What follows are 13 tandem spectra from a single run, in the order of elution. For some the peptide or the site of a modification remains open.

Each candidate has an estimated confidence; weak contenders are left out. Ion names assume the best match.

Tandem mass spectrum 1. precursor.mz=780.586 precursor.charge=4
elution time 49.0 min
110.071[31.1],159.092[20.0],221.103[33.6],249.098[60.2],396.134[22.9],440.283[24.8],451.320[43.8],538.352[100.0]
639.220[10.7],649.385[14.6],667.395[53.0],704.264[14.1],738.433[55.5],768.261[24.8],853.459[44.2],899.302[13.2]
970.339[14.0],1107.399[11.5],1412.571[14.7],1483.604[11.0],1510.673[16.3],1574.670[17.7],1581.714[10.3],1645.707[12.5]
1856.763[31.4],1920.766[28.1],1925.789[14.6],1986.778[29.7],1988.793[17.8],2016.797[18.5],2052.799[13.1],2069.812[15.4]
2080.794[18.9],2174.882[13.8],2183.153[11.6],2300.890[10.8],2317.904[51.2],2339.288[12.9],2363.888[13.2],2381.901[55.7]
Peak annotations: 451.320 y1, 538.352 y2, 667.395 y3, 738.433 y4, 853.459 y5, 1574.670 b10, 1645.707 b11, 1920.766 b13, 2080.794 b14, 2381.901 b16, 649.385 y3-H2O, 1510.673 b10-CH4SO, 1581.714 b11-CH4SO, 1856.763 b13-CH4SO, 2016.797 b14-CH4SO, 2317.904 b16-CH4SO, 2363.888 b16-H2O, 2052.799 a14, 110.071 Imm-H, 159.092 Imm-W
What it could be:
* [TMTpro]-QHM[Oxidation]EN[Ammonia-loss]EMAHYAC[Carbamidomethyl]DC[Carbamidomethyl]WDAESK[TMTpro] (speculative)
* [TMTpro]-QHMEN[Ammonia-loss]EM[Oxidation]AHYAC[Carbamidomethyl]DC[Carbamidomethyl]WDAESK[TMTpro] (speculative)
* [TMTpro]-Q[Ammonia-loss]HM[Oxidation]ENEMAHYAC[Carbamidomethyl]DC[Carbamidomethyl]WDAESK[TMTpro] (speculative)
Same sequence; the site is what is uncertain.

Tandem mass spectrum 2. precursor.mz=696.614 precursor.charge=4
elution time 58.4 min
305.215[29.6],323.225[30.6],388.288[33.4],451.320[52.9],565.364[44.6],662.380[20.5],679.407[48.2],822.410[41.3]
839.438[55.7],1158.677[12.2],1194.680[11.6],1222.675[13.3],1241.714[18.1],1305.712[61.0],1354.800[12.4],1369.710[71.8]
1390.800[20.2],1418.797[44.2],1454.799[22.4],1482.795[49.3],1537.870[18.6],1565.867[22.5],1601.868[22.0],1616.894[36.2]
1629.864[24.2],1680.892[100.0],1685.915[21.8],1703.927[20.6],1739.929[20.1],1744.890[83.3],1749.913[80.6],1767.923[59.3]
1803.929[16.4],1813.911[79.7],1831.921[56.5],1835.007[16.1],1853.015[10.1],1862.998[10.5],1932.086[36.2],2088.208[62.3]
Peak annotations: 451.320 y1, 565.364 y2, 679.407 y3, 839.438 y4, 662.380 y3-NH3, 822.410 y4-NH3, 1813.911 b10-NH3, 305.215 intact tag
What it could be:
* [TMTpro]-MHESM[Oxidation]K[TMTpro]LFDSIC[Carbamidomethyl]NNK[TMTpro] as its M+1 isotope (tentative)
* [TMTpro]-M[Oxidation]HESMK[TMTpro]LFDSIC[Carbamidomethyl]NNK[TMTpro] as its M+1 isotope (speculative)
Same sequence; the site is what is uncertain.

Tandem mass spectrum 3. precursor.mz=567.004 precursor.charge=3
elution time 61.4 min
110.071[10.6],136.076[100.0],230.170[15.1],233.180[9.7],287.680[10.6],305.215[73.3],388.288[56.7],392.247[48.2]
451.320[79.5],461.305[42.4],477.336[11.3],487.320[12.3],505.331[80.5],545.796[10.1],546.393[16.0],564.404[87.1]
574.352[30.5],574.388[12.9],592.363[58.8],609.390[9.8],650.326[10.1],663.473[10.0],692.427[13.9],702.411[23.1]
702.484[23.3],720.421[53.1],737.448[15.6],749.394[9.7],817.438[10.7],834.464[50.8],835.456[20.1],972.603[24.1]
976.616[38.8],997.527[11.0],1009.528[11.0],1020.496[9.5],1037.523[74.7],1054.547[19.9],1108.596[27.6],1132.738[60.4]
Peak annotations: -
What it could be: no peptide assigned

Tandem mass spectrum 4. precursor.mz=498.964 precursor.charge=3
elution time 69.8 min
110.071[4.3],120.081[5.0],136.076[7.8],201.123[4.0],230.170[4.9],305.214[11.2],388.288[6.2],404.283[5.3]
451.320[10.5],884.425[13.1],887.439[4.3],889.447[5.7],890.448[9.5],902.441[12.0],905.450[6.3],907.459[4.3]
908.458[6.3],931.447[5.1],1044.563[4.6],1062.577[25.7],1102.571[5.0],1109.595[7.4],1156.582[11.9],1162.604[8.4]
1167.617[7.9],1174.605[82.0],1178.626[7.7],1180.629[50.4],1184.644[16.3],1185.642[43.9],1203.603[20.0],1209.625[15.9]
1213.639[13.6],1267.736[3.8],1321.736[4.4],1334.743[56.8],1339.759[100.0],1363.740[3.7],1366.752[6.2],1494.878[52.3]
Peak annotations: -
What it could be: no confident match

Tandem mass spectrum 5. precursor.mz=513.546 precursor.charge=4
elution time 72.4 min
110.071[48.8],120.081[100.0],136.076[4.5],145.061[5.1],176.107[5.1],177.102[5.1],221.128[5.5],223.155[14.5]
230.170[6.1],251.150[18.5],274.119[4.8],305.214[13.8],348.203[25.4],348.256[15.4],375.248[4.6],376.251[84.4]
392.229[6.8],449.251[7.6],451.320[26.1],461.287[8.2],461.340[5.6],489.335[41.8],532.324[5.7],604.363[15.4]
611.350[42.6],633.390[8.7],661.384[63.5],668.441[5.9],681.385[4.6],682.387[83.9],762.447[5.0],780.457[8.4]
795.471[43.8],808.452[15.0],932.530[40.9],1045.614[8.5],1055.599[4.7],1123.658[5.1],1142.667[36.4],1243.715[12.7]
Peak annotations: 451.320 y1, 611.350 y2, 682.387 y3, 795.471 y4, 932.530 y5, 1045.614 y6, 1142.667 y7, 1243.715 y8, 376.251 b1, 489.335 b2, 604.363 b3, 661.384 b4, 808.452 b5, 348.256 a1, 461.340 a2, 633.390 a4, 780.457 a5, 223.155 internal-LH-CO, 251.150 internal-LH, 348.203 internal-PLH, 449.251 internal-TPLH, 461.287 internal-PLHI, 532.324 internal-PLHIA, 110.071 Imm-H, 120.081 Imm-F, 305.214 intact tag
What it could be:
* [TMTpro]-ALN[Deamidated]GFTPLHIAC[Carbamidomethyl]K[TMTpro] (firm)
Elemental formula: C81[13C]14H153N19[15N]4O24S; Matched intensity: 92%; Order not fixed by the main ion series: none

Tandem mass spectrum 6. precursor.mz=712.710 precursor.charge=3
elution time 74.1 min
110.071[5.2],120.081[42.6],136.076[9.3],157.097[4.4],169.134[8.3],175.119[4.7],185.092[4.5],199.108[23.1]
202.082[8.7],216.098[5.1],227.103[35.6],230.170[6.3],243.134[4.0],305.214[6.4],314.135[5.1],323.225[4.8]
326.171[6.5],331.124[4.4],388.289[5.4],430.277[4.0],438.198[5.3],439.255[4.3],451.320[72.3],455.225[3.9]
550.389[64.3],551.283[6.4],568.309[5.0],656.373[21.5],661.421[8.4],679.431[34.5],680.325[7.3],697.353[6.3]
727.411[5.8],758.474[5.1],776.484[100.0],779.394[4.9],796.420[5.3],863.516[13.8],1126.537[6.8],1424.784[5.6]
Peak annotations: 451.320 y1, 550.389 y2, 679.431 y3, 776.484 y4, 863.516 y5, 202.082 b2, 455.225 b5, 568.309 b6, 697.353 b7, 796.420 b8, 1126.537 b11, 661.421 y3-H2O, 758.474 y4-H2O, 438.198 b5-NH3, 551.283 b6-NH3, 680.325 b7-NH3, 779.394 b8-NH3, 157.097 internal-SP-CO, 185.092 internal-SP, 199.108 internal-PE-CO, 216.098 internal-NT, 227.103 internal-PE, 243.134 internal-LE, 314.135 internal-SPE, 326.171 internal-PEV, 331.124 internal-NTD, 439.255 internal-PVLE, 120.081 Imm-F, 305.214 intact tag
What it could be:
* NSGPVLEVNTDFSPEVK[TMTpro] (firm)
Elemental formula: C88[13C]7H151N21[15N]2O32; Matched intensity: 86%; Order not fixed by the main ion series: N1-S2, G3-V5, N9-D11

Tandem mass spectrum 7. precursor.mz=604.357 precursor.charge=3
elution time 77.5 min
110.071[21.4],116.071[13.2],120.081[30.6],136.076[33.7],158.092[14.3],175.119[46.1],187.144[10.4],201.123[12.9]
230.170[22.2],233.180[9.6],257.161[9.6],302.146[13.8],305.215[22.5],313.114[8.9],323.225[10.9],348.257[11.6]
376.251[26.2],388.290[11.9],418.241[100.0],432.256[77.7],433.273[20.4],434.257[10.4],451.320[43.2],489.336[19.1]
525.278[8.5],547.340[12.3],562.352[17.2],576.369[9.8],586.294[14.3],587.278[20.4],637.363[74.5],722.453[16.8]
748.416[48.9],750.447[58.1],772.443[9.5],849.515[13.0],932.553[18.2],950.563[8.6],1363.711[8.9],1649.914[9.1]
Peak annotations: 451.320 y1, 562.352 y2, 748.416 y4, 433.273 b1, 637.363 b3, 750.447 b4, 849.515 b5, 950.563 b6, 932.553 b6-H2O, 722.453 a4, 120.081 Imm-F, 305.215 intact tag
What it could be:
* [TMTpro]-QFGIVTIGEE[Dehydrated]K[TMTpro] (fair)
* [TMTpro]-QFGIVTIGE[Dehydrated]EK[TMTpro] (speculative)
Same sequence; the site is what is uncertain.

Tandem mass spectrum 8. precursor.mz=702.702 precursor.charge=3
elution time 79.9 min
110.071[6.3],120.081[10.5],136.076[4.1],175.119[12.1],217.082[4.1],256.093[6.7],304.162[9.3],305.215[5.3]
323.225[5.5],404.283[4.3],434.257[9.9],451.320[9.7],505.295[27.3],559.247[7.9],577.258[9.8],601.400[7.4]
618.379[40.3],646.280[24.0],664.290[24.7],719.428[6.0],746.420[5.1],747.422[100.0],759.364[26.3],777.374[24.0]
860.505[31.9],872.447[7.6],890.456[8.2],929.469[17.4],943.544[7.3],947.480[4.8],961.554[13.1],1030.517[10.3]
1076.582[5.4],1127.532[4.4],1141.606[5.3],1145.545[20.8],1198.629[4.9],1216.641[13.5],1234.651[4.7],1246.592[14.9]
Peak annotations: 175.119 y1, 304.162 y2, 577.258 y5, 664.290 y6, 777.374 y7, 890.456 y8, 947.480 y9, 1030.517 y10, 1145.545 y11, 1246.592 y12, 434.257 b1, 505.295 b2, 618.379 b3, 747.422 b4, 860.505 b5, 961.554 b6, 1076.582 b7, 1216.641 b9, 559.247 y5-H2O, 646.280 y6-H2O, 759.364 y7-H2O, 872.447 y8-H2O, 929.469 y9-H2O, 1127.532 y11-H2O, 943.544 b6-H2O, 1141.606 b8-H2O, 1198.629 b9-H2O, 719.428 a4, 217.082 internal-TD, 256.093 internal-DT[Dehydrated]G, 305.215 intact tag
What it could be:
* [TMTpro]-EALELTDT[Dehydrated]GLLSGSEER (good)
Elemental formula: C83[13C]7H149N21[15N]2O34; Matched intensity: 90%; Order not fixed by the main ion series: G13-E15

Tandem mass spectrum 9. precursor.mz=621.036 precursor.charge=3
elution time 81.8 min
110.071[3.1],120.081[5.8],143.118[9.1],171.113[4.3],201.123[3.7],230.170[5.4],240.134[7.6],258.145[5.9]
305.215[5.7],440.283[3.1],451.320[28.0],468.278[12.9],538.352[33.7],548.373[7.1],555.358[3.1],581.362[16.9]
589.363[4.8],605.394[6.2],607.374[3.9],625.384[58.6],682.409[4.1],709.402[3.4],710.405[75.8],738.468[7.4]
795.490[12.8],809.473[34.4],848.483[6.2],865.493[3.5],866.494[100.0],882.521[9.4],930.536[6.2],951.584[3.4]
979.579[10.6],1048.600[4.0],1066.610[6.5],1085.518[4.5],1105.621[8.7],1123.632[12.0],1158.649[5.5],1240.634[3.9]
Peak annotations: 451.320 y1, 538.352 y2, 625.384 y3, 738.468 y4, 795.490 y5, 882.521 y6, 468.278 b1, 581.362 b2, 710.405 b3, 809.473 b4, 866.494 b5, 979.579 b6, 1066.610 b7, 1123.632 b8, 607.374 y3-H2O, 865.493 y6-NH3, 848.483 b5-H2O, 1048.600 b7-H2O, 1105.621 b8-H2O, 440.283 a1, 682.409 a3, 951.584 a6, 143.118 internal-GL-CO, 171.113 internal-GL, 201.123 internal-LS, 240.134 internal-GLS-H2O, 258.145 internal-GLS, 305.215 intact tag
What it could be:
* [TMTpro]-YLEVGLSGLSSK[TMTpro] (firm)
Elemental formula: C72[13C]14H143N15[15N]4O25; Matched intensity: 89%; Order not fixed by the main ion series: none

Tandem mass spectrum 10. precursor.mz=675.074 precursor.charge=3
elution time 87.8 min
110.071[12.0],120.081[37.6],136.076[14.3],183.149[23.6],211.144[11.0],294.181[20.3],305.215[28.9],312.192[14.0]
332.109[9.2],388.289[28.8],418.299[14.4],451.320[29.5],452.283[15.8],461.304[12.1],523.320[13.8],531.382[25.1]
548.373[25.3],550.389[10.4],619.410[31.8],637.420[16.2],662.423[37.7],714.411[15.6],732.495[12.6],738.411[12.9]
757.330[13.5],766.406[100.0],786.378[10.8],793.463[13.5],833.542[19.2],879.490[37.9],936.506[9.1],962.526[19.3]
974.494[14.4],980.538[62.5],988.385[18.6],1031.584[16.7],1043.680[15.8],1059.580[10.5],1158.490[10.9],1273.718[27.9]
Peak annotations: 451.320 y1, 550.389 y2, 619.410 y3, 732.495 y4, 833.542 y5, 1043.680 y7, 452.283 b1, 523.320 b2, 766.406 b4, 879.490 b5, 980.538 b6, 962.526 b6-H2O, 1059.580 b7-H2O, 1273.718 b9-H2O, 738.411 a4, 183.149 internal-PI-CO, 211.144 internal-PI, 294.181 internal-ITP-H2O, 312.192 internal-ITP, 120.081 Imm-F, 305.215 intact tag
What it could be:
* [TMTpro]-FANEITPITIS[Dehydrated]VK[TMTpro] (fair)
* [TMTpro]-FANEITPIT[Dehydrated]ISVK[TMTpro] (speculative)
Same sequence; the site is what is uncertain.

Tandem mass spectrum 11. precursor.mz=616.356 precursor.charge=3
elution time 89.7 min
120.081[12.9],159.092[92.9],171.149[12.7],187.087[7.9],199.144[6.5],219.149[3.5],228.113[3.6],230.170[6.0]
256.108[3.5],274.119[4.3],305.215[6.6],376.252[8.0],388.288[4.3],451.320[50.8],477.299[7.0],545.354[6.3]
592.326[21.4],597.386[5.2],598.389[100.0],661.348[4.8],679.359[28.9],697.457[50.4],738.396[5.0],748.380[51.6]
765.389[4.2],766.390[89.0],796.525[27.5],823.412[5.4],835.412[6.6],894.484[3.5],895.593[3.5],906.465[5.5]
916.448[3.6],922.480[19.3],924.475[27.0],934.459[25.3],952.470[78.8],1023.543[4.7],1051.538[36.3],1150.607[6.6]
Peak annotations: 451.320 y1, 598.389 y2, 697.457 y3, 796.525 y4, 895.593 y5, 376.252 b1, 477.299 b2, 592.326 b3, 679.359 b4, 766.390 b5, 952.470 b6, 1051.538 b7, 1150.607 b8, 661.348 b4-H2O, 748.380 b5-H2O, 934.459 b6-H2O, 738.396 a5, 924.475 a6, 1023.543 a7, 171.149 internal-VV-CO, 199.144 internal-VV, 256.108 internal-SW-H2O, 274.119 internal-SW, 120.081 Imm-F, 159.092 Imm-W, 305.215 intact tag
What it could be:
* [TMTpro]-ATN[Deamidated]SSWVVVFK[TMTpro] (firm)
Elemental formula: C74[13C]14H137N15[15N]4O23; Matched intensity: 90%; Order not fixed by the main ion series: none

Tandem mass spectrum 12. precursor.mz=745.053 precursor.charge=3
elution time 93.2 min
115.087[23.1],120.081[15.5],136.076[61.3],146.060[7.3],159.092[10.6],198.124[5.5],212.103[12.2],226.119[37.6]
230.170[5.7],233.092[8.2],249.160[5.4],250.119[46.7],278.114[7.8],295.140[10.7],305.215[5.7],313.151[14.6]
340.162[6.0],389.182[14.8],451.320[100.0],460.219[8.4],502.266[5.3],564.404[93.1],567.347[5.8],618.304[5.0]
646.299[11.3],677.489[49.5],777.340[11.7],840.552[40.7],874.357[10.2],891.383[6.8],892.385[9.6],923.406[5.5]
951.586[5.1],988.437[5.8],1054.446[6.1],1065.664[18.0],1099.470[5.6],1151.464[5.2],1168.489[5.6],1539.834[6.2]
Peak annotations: 451.320 y1, 564.404 y2, 677.489 y3, 840.552 y4, 1065.664 y6, 278.114 b2, 923.406 b7, 1054.446 b8, 1168.489 b9, 951.586 y5-NH3, 1151.464 b9-NH3, 250.119 a2, 198.124 internal-PQ-CO, 212.103 internal-PN, 226.119 internal-PQ, 295.140 internal-PNT-H2O, 313.151 internal-PNT, 340.162 internal-NPQ, 389.182 internal-PQY, 460.219 internal-PNTF, 502.266 internal-PQYL, 646.299 internal-PNTFW, 777.340 internal-PNTFWM, 120.081 Imm-F, 136.076 Imm-Y, 159.092 Imm-W, 305.215 intact tag
What it could be:
* NYPNTFWMNPQYLIK[TMTpro] (firm)
Elemental formula: C100[13C]7H154N22[15N]2O26S; Matched intensity: 85%; Order not fixed by the main ion series: N1-Y2, P3-W7, P10-Q11

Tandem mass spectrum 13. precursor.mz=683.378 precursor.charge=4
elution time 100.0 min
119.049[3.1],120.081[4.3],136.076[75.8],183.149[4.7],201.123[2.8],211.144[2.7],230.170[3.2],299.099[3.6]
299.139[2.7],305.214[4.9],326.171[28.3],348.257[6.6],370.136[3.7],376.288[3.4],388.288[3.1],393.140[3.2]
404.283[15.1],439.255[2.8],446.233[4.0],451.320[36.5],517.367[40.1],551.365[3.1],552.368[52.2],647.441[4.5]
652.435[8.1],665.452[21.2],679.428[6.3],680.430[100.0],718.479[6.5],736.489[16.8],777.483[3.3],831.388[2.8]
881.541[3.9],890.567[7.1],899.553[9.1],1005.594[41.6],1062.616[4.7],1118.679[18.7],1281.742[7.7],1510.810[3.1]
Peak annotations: 451.320 y1, 552.368 y2, 665.452 y3, 736.489 y4, 899.553 y5, 1062.616 y6, 404.283 b1, 517.367 b2, 680.430 b3, 777.483 b4, 890.567 b5, 1005.594 b6, 1118.679 b7, 1281.742 b8, 1510.810 b10, 647.441 y3-H2O, 718.479 y4-H2O, 881.541 y5-H2O, 376.288 a1, 652.435 a3, 183.149 internal-PL-CO, 211.144 internal-PL, 326.171 internal-PLD, 393.140 internal-YND, 439.255 internal-PLDL, 136.076 Imm-Y, 305.214 intact tag
What it could be:
* [TMTpro]-VLYPLDLYNDSAYYALTK[TMTpro] (firm)
Elemental formula: C117[13C]14H198N22[15N]4O36; Matched intensity: 91%; Order not fixed by the main ion series: N9-D10, S11-A12

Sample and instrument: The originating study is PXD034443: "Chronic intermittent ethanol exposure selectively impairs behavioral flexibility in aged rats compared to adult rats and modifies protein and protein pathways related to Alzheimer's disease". The origin of the sample is Rattus norvegicus. Conditions of this sample: material: hippocampus; time: young adult (8 weeks old at start); tmt mix: ethanol gavage and water gavage rats; fraction: 13. Proteolytic enzyme: trypsin. Tandem mass spectra were obtained on Q Exactive HF.